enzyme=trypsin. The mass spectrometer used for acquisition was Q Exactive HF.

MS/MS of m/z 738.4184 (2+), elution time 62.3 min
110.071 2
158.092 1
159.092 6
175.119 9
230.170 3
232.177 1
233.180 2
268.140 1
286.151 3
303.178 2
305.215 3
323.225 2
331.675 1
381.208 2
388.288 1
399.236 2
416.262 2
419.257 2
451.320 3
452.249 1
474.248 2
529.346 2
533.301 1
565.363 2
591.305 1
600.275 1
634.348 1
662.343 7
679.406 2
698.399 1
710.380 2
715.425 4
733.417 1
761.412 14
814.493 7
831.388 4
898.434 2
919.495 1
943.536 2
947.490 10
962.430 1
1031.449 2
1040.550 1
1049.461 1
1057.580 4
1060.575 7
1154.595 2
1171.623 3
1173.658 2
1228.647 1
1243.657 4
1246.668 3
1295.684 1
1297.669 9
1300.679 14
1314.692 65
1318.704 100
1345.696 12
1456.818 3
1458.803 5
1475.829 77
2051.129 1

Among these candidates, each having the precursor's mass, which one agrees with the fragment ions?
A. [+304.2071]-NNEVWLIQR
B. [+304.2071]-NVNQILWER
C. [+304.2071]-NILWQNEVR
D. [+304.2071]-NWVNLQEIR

(A)
Matched fragment ions of the b and y series: 15 for A, 3 for B, 3 for C and 3 for D.

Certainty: 99%
Labelled peaks: y(1)-17 at 158.092 | imm W at 159.092 | y(1) at 175.119 | y(2)-17 at 286.151 | y(2) at 303.178 | whole tag at 305.215 | y(3)-17 at 399.236 | y(3) at 416.262 | b(1) at 419.257 | y(4) at 529.346 | b(2) at 533.301 | a(3) at 634.348 | b(3) at 662.343 | y(5)-17 at 698.399 | y(5) at 715.425 | a(4) at 733.417 | b(4) at 761.412 | y(6) at 814.493 | a(5) at 919.495 | y(7) at 943.536 | b(5) at 947.490 | y(8)-17 at 1040.550 | y(8) at 1057.580 | b(6) at 1060.575 | b(7) at 1173.658 | precursor at 1475.829